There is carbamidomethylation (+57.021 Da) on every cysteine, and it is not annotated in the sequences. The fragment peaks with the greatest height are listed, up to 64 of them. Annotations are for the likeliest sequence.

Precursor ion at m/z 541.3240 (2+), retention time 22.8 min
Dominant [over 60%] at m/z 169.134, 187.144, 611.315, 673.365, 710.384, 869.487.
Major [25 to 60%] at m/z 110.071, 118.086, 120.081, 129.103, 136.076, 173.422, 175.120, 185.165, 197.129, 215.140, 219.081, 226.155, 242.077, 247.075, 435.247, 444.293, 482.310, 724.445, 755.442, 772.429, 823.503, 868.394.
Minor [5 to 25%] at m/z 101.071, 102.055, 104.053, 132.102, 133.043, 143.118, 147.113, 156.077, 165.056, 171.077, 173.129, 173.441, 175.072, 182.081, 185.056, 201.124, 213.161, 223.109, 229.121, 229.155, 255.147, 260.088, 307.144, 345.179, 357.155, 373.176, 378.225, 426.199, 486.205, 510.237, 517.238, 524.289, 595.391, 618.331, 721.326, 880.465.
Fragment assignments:
175.12,y1+
185.17,a2+
213.16,b2+
426.20,int(PVND)
435.25,y8++
444.29,y4+
673.37,y6+
772.43,y7+
869.49,y8+
Rank 1: VLPVNDLGVR (0.99)
Molecular formula: C48H84N14O14
Calculated monoisotopic mass: 1080.6291 Da
Mass error: +4.0 ppm
Matched intensity: 23%

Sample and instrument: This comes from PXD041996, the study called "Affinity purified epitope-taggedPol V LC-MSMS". The biological material was derived from Arabidopsis thaliana. Experimental condition: strain: T87 cell line; material: cultured cells; genotype: stably expressing 3xFLAG-10xHis-NRPE1 and GFP; extract: anti-FLAG affinity purified Pol V complex; medium: JPL3 medium. The proteins were cleaved with trypsin. Fragmentation by HCD; spectra measured on Q Exactive.